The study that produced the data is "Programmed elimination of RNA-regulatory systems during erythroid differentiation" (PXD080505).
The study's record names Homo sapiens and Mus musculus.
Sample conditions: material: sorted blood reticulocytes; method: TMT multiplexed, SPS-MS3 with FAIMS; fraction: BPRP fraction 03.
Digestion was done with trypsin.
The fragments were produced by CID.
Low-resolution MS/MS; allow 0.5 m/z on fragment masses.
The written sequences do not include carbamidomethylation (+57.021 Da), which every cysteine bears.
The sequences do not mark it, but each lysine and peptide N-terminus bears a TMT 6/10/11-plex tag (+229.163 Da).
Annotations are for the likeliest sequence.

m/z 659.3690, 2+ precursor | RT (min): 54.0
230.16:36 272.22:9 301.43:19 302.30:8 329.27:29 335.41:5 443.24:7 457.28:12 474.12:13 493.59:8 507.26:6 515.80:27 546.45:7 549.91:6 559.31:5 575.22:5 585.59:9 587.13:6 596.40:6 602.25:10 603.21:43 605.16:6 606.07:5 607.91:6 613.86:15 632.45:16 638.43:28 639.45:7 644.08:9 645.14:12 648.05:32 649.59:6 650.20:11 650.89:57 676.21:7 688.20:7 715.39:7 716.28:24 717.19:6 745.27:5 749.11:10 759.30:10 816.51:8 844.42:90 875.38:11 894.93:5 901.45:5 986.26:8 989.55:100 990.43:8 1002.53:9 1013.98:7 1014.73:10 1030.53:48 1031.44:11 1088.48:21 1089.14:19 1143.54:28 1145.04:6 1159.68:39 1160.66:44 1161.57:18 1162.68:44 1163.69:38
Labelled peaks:
y3 +WIR 474.12
y4 +Q 602.25
y5 +L 715.39
y6 +C 875.38
y7 +N 989.55
b1 +V 329.27
b2 +N 443.24
b3 +C 603.21
b4 +L 716.28
b5 +Q 844.42
b6 +W 1030.53
b7 +I 1143.54
y3-17 457.28
a3 575.22
a6 1002.53
prec-18^2 650.20
b4 13C 717.19
y7 13C 990.43
b6 13C 1031.44
Possible peptides:
#1 VNCLQWIR (prob. 0.99)
Modified residues: only the fixed ones; Chemical formula: C56[13C]4H97N16[15N]O14S; Explained intensity: 42%; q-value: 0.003; Precursor neutral mass: 1316.723 Da; Order not shown by the fragments: none